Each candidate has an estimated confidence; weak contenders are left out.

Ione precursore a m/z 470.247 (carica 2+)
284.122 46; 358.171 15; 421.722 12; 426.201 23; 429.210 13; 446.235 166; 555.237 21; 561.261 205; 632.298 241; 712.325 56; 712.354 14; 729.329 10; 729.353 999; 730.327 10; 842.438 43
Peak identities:
m/z 446.235: y4
m/z 561.261: y5
m/z 632.298: y6
m/z 729.353: y7
m/z 842.438: y8
m/z 421.722: y8++
m/z 358.171: y3-NH3
m/z 429.210: y4-NH3
m/z 712.325: y7-NH3
m/z 284.122: PAD internal
m/z 426.201: PADAA internal
m/z 555.237: PADAAE internal
Proposed sequence: PLPADAAER
Confidence: confident
PTMs: none | Calculated monoisotopic mass: 938.4821 Da | Explained intensity: 98% | Cleavages seen: 5 of 8 | Protein match: Glutamate--tRNA ligase (gltX, Q9A721) | Location: 336-344 | Neutral mass: 938.479 Da | Termini: one end was not made by the enzyme | Residues whose order the peaks leave open: A6-R9

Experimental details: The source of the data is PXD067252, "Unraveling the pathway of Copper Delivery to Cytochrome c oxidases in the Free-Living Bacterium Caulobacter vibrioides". Derived from Caulobacter vibrioides NA1000. Conditions of this sample: strain: NA1000; material: whole cells. Digestion protease: trypsin. The instrument used was timsTOF Pro.